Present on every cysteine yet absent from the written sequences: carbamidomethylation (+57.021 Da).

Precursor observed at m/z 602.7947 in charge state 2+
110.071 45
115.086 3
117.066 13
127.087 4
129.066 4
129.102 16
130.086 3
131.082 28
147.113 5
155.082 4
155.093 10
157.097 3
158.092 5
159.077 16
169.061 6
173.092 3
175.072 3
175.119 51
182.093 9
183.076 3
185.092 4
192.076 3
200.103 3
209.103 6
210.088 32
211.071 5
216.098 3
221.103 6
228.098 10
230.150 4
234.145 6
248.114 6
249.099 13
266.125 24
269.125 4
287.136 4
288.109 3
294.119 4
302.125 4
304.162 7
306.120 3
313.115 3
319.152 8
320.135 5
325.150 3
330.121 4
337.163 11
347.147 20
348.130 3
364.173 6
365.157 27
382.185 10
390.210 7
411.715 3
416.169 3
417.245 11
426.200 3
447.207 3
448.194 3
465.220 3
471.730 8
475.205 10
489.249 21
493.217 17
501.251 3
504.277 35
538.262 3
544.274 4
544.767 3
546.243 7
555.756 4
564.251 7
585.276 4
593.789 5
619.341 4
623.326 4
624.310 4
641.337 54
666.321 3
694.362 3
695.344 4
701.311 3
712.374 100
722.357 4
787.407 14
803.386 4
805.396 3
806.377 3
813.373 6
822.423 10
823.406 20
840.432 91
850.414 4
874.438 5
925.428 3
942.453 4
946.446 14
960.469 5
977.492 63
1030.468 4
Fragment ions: y1 at 175.119 | y2 at 304.162 | y3 at 417.245 | y4 at 504.277 | y5 at 641.337 | y6 at 712.374 | y7 at 840.432 | y8 at 977.492 | y8²⁺ at 489.249 | b2 at 228.098 | b3 at 365.157 | b4 at 493.217 | b5 at 564.251 | b6 at 701.311 | b9 at 1030.468 | y1-NH3 at 158.092 | y2-NH3 at 287.136 | y5-H2O at 623.326 | y5-NH3 at 624.310 | y6-H2O at 694.362 | y6-NH3 at 695.344 | y7-H2O at 822.423 | y7-NH3 at 823.406 | y7-H2O²⁺ at 411.715 | y8-NH3 at 960.469 | y9-H2O²⁺ at 544.274 | y9-NH3²⁺ at 544.767 | b2-H2O at 210.088 | b2-NH3 at 211.071 | b3-H2O at 347.147 | b3-NH3 at 348.130 | b4-H2O at 475.205 | b5-H2O at 546.243 | a2 at 200.103 | a3 at 337.163 | a4 at 465.220 | p-H2O²⁺ at 593.789 | int(AH) at 209.103 | int(QH) at 266.125 | H immonium at 110.071
Interpretation: (ac)-GQHQAHSLER
Probability correct: 0.99
Molecular formula: C49H77N19O17 | Theoretical neutral mass: 1203.5745 Da | Bond coverage: 8 of 9 | Source protein: Myelin proteolipid protein (PLP1, P60201) | Location: 128-137 | Measured neutral mass: 1203.575 Da | Order not shown by the fragments: G1-Q2

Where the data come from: The sample was prepared from Homo sapiens. Conditions of this sample: clinical group: histologically normal; time: adult; material: frontal cortex; extract: SDS-PAGE gel protein fractionation; method: gel fractionation, LTQ Orbitrap Elite; fraction: 21. Cleaved with trypsin. Ions fragmented via HCD.